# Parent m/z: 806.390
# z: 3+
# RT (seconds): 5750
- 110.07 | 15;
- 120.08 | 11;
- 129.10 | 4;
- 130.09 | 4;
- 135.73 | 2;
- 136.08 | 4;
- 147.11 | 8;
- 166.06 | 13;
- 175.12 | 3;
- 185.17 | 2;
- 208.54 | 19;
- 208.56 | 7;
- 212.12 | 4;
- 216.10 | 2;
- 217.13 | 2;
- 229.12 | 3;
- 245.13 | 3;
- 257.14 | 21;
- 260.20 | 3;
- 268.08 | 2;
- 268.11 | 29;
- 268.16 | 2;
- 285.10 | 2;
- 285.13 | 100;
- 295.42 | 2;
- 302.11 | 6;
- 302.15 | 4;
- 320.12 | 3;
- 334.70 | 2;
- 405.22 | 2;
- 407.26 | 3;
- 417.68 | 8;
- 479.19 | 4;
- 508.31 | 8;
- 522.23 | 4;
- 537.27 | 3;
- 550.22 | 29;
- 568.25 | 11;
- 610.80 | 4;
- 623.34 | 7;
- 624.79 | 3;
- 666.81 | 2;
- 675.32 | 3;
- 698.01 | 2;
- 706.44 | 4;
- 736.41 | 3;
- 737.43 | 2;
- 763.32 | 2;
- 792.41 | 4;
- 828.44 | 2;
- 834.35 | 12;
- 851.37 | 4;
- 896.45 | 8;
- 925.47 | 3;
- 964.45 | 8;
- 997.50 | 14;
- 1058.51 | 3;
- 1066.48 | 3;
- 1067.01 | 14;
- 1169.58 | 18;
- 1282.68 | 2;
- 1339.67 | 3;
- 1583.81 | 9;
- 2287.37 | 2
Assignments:
mz,ion
147.11,y1
260.20,y2
407.26,y3
508.31,y4
623.34,y5
896.45,y7
997.50,y8
1169.58,y10
1583.81,y14
792.41,y14++
1067.01,y19++
285.13,b2
763.32,b6
834.35,b7
417.68,b7++
568.25,b10++
624.79,b11++
675.32,b12++
129.10,y1-H2O
130.09,y1-NH3
1058.51,y19-NH3++
257.14,a2
217.13,int(PF-CO)
229.12,int(LD)
245.13,int(PF)
302.15,int(PFG)
479.19,int(HPDE)
550.22,int(PDEHA)
110.07,imm(H)
120.08,imm(F)
Plausible peptides:
- FHPDEHAPFGITATC(cam)LDTFIK (high, 99%)
PTMs: carbamidomethylation on C15; Theoretical neutral mass: 2416.1522 Da; Share of listed intensity explained: 68%; Cleavages seen: 13 of 20; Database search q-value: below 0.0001

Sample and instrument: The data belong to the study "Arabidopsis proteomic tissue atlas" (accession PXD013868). The sample was sourced from Arabidopsis thaliana. Conditions of this sample: strain: Columbia-0; genotype: wild type. Enzyme: trypsin. Instrument used: Q Exactive HF. Fragmentation used: HCD.